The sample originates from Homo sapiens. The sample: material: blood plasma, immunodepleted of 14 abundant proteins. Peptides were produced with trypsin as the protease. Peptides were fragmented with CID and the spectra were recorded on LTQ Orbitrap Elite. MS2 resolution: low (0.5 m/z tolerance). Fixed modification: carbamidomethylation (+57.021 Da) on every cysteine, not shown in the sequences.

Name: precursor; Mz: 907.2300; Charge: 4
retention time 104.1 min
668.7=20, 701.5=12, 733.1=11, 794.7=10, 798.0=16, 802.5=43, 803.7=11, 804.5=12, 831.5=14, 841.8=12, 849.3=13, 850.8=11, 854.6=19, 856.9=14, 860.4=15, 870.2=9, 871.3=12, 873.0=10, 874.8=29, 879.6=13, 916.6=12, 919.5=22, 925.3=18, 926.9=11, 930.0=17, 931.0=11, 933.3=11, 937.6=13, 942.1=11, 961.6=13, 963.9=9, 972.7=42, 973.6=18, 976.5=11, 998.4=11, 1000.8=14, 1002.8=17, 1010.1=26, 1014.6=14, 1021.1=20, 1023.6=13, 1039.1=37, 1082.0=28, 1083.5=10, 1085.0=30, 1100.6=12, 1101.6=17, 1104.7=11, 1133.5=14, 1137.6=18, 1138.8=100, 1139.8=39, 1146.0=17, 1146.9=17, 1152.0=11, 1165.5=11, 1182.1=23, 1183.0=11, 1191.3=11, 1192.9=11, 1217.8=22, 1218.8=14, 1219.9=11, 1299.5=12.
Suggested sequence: LVNGQSHISLSKAEFQDALEKLNMGITDLQGLR
Confidence: very strong
Mods: none
Calculated monoisotopic mass: 3624.8934 Da
Precursor mass error: -0.7 ppm
Explained intensity: 32%
Bond coverage: 10 of 32
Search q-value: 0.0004
Observed mass: 3624.891 Da
Residues whose order the peaks leave open: L1-V2, N3-Q5, S6-K12, F15-A18, L19-L22, N23-M24, G25-I26, D28-R33
Peak identities: 701.5 y6; 802.5 y7 +T; 972.7 y9 +GI; 1217.8 y11 +NM; 1182.1 y21^2; 1039.1 y28^3; 1138.8 y31^3 +NGQ; 668.7 b13^2; 733.1 b14^2 +E; 963.9 b18^2; 803.7 y7 13C; 973.6 y9 13C; 1218.8 y11 13C